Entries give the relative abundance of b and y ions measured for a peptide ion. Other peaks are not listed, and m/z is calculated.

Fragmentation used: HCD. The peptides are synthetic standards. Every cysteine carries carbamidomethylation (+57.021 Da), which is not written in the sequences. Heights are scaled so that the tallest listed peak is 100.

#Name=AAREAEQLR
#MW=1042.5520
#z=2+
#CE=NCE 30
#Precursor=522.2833
│ m/z │ Abundance │ label │
│ 175.12 │ 100 │ y1 │
│ 869.45 │ 52 │ b8 │
│ 628.30 │ 48 │ b6 │
│ 756.36 │ 47 │ b7 │
│ 745.38 │ 45 │ y6 │
│ 416.26 │ 40 │ y3 │
│ 616.34 │ 35 │ y5 │
│ 143.08 │ 26 │ b2 │
│ 499.26 │ 17 │ b5 │
│ 545.30 │ 15 │ y4 │
│ 299.18 │ 14 │ b3 │
│ 378.69 │ 10 │ b7²⁺ │
│ 428.23 │ 10 │ b4 │
│ 486.76 │ 10 │ y8²⁺ │
│ 451.25 │ 9 │ y7²⁺ │
END

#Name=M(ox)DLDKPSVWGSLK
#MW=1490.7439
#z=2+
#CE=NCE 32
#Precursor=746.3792
│ m/z │ Abundance │ label │
│ 873.48 │ 100 │ y8 │
│ 263.07 │ 37 │ b2 │
│ 376.15 │ 29 │ b3 │
│ 147.11 │ 22 │ y1 │
│ 590.33 │ 19 │ y5 │
│ 1001.58 │ 18 │ y9 │
│ 491.18 │ 17 │ b4 │
│ 404.25 │ 16 │ y4 │
│ 1116.60 │ 16 │ y10 │
│ 615.35 │ 11 │ y11²⁺ │
│ 260.20 │ 9 │ y2 │
│ 347.23 │ 9 │ y3 │
│ 501.29 │ 7 │ y9²⁺ │
│ 672.86 │ 7 │ y12²⁺ │
│ 776.43 │ 6 │ y7 │
│ 902.43 │ 6 │ b8 │
│ 689.40 │ 4 │ y6 │
│ 1229.69 │ 4 │ y11 │
│ 616.78 │ 2 │ b11²⁺ │
│ 619.28 │ 2 │ b5 │
│ 1088.51 │ 2 │ b9 │
│ 1232.56 │ 2 │ b11 │
│ 1344.72 │ 2 │ y12 │
│ 558.81 │ 1 │ y10²⁺ │
END

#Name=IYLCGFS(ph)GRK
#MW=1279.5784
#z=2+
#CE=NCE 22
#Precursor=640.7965
│ m/z │ Abundance │ label │
│ 277.15 │ 100 │ b2 │
│ 502.72 │ 99 │ y8²⁺ │
│ 1004.44 │ 62 │ y8 │
│ 891.35 │ 51 │ y7 │
│ 731.32 │ 39 │ y6 │
│ 584.25 │ 35 │ y9²⁺ │
│ 390.24 │ 33 │ b3 │
│ 360.24 │ 20 │ y3 │
│ 446.18 │ 13 │ y7²⁺ │
│ 527.23 │ 13 │ y4 │
│ 147.11 │ 11 │ y1 │
END

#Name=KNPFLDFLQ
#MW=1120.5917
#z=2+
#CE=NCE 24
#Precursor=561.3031
│ m/z │ Abundance │ label │
│ 147.08 │ 100 │ y1 │
│ 975.53 │ 61 │ b8 │
│ 260.16 │ 40 │ y2 │
│ 862.45 │ 36 │ b7 │
│ 600.35 │ 15 │ b5 │
│ 879.46 │ 14 │ y7 │
│ 522.26 │ 12 │ y4 │
│ 243.15 │ 7 │ b2 │
│ 487.27 │ 7 │ b4 │
│ 635.34 │ 7 │ y5 │
│ 715.38 │ 6 │ b6 │
│ 488.27 │ 4 │ b8²⁺ │
│ 782.41 │ 3 │ y6 │
END

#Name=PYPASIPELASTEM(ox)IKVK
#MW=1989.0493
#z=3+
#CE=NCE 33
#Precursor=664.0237
│ m/z │ Abundance │ label │
│ 1361.73 │ 100 │ y12 │
│ 261.12 │ 83 │ b2 │
│ 681.37 │ 81 │ y12²⁺ │
│ 951.52 │ 48 │ y8 │
│ 1022.56 │ 38 │ y9 │
│ 865.47 │ 34 │ y16²⁺ │
│ 629.33 │ 21 │ b6 │
│ 374.28 │ 20 │ y3 │
│ 855.42 │ 20 │ b8 │
│ 147.11 │ 18 │ y1 │
│ 763.44 │ 18 │ y6 │
│ 864.49 │ 18 │ y7 │
│ 246.18 │ 16 │ y2 │
│ 1135.64 │ 16 │ y10 │
│ 429.21 │ 15 │ b4 │
│ 476.26 │ 12 │ y8²⁺ │
│ 634.40 │ 12 │ y5 │
│ 487.36 │ 10 │ y4 │
│ 516.25 │ 10 │ b5 │
│ 432.75 │ 8 │ y7²⁺ │
│ 568.32 │ 8 │ y10²⁺ │
│ 781.43 │ 8 │ y14²⁺ │
│ 511.78 │ 6 │ y9²⁺ │
│ 737.91 │ 6 │ y13²⁺ │
│ 1264.68 │ 6 │ y11 │
│ 816.95 │ 5 │ y15²⁺ │
│ 358.18 │ 4 │ b3 │
│ 632.84 │ 2 │ y11²⁺ │
│ 1561.85 │ 2 │ y14 │
│ 947.01 │ 1 │ y17²⁺ │
END

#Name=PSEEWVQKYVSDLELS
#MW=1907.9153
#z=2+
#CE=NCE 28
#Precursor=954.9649
│ m/z │ Abundance │ label │
│ 845.90 │ 100 │ b14²⁺ │
│ 724.84 │ 55 │ b12²⁺ │
│ 728.33 │ 49 │ b6 │
│ 1246.61 │ 41 │ b10 │
│ 629.26 │ 40 │ b5 │
│ 443.18 │ 37 │ b4 │
│ 902.44 │ 34 │ b15²⁺ │
│ 856.38 │ 32 │ b7 │
│ 781.38 │ 21 │ b13²⁺ │
│ 984.48 │ 21 │ b8 │
│ 219.13 │ 19 │ y2 │
│ 1147.54 │ 16 │ b9 │
│ 314.13 │ 13 │ b3 │
│ 1448.67 │ 13 │ b12 │
│ 1053.55 │ 12 │ y9 │
│ 185.09 │ 9 │ b2 │
│ 1280.67 │ 7 │ y11 │
│ 1690.80 │ 7 │ b14 │
│ 623.81 │ 6 │ b10²⁺ │
END

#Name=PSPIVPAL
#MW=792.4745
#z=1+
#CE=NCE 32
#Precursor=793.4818
│ m/z │ Abundance │ label │
│ 395.23 │ 100 │ b4 │
│ 494.30 │ 61 │ b5 │
│ 300.19 │ 50 │ y3 │
│ 185.09 │ 12 │ b2 │
│ 282.14 │ 12 │ b3 │
│ 399.26 │ 10 │ y4 │
│ 609.40 │ 8 │ y6 │
END

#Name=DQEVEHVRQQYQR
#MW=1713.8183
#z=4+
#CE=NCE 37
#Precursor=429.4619
│ m/z │ Abundance │ label │
│ 489.27 │ 100 │ y7²⁺ │
│ 175.12 │ 95 │ y1 │
│ 557.80 │ 91 │ y8²⁺ │
│ 622.32 │ 72 │ y9²⁺ │
│ 439.73 │ 53 │ y6²⁺ │
│ 372.20 │ 38 │ y8³⁺ │
│ 303.18 │ 23 │ y2 │
│ 466.24 │ 19 │ y3 │
│ 594.30 │ 15 │ y4 │
│ 722.36 │ 15 │ y5 │
│ 671.85 │ 13 │ y10²⁺ │
│ 244.09 │ 11 │ b2 │
│ 448.24 │ 8 │ y10³⁺ │
│ 415.21 │ 3 │ y9³⁺ │
END

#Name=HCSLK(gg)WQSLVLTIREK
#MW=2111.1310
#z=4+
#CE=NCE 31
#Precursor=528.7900
│ m/z │ Abundance │ label │
│ 646.39 │ 100 │ y5 │
│ 759.47 │ 91 │ y6 │
│ 529.83 │ 69 │ y9²⁺ │
│ 686.90 │ 69 │ y11²⁺ │
│ 593.86 │ 57 │ y10²⁺ │
│ 498.21 │ 39 │ b4 │
│ 740.35 │ 32 │ b5 │
│ 858.54 │ 32 │ y7 │
│ 545.34 │ 31 │ y4 │
│ 370.68 │ 30 │ b5²⁺ │
│ 298.10 │ 25 │ b2 │
│ 1058.66 │ 23 │ y9 │
│ 385.13 │ 19 │ b3 │
│ 463.72 │ 19 │ b6²⁺ │
│ 380.24 │ 18 │ y6²⁺ │
│ 429.77 │ 18 │ y7²⁺ │
│ 527.75 │ 17 │ b7²⁺ │
│ 627.81 │ 17 │ b9²⁺ │
│ 147.11 │ 16 │ y1 │
│ 486.32 │ 15 │ y8²⁺ │
│ 432.26 │ 14 │ y3 │
│ 571.26 │ 12 │ b8²⁺ │
│ 677.34 │ 12 │ b10²⁺ │
│ 323.70 │ 11 │ y5²⁺ │
│ 807.97 │ 10 │ y12²⁺ │
│ 971.62 │ 8 │ y8 │
│ 538.98 │ 6 │ y12³⁺ │
│ 926.43 │ 5 │ b6 │
│ 784.41 │ 4 │ b12²⁺ │
│ 381.18 │ 3 │ b8³⁺ │
│ 458.27 │ 3 │ y11³⁺ │
END

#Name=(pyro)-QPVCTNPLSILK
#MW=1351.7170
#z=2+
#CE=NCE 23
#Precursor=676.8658
│ m/z │ Abundance │ label │
│ 670.45 │ 100 │ y6 │
│ 885.54 │ 80 │ y8 │
│ 523.29 │ 68 │ y9²⁺ │
│ 784.49 │ 59 │ y7 │
│ 260.20 │ 46 │ y2 │
│ 572.82 │ 43 │ y10²⁺ │
│ 460.31 │ 42 │ y4 │
│ 147.11 │ 38 │ y1 │
│ 1045.57 │ 33 │ y9 │
│ 468.19 │ 29 │ b4 │
│ 683.28 │ 27 │ b6 │
│ 893.42 │ 20 │ b8 │
│ 373.28 │ 19 │ y3 │
│ 569.24 │ 11 │ b5 │
│ 209.09 │ 8 │ b2 │
│ 780.33 │ 8 │ b7 │
│ 1144.64 │ 7 │ y10 │
│ 1206.62 │ 7 │ b11 │
│ 308.16 │ 6 │ b3 │
│ 980.45 │ 5 │ b9 │
│ 621.35 │ 3 │ y11²⁺ │
END